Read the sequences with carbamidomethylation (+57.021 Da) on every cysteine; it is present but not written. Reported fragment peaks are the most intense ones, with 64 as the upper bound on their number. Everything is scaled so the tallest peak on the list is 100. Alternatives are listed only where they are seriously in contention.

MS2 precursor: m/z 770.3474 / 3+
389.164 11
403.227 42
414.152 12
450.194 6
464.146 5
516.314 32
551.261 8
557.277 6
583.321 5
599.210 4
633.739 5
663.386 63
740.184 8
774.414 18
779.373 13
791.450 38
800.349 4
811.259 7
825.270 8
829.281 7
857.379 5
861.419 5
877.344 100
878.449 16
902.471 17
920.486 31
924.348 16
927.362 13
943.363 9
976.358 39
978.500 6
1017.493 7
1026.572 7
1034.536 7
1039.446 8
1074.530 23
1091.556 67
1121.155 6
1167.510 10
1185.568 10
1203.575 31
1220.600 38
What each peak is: -
Leading candidate: not identified
Measured neutral mass: 2308.020 Da

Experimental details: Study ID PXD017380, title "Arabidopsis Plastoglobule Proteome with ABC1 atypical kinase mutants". Sample: Arabidopsis thaliana. Sample details: strain: Col-0; time: 2.5 weeks growth; medium: soil, 16 hour photoperiod. Peptides were generated by digestion with trypsin. Spectrometer: Q Exactive.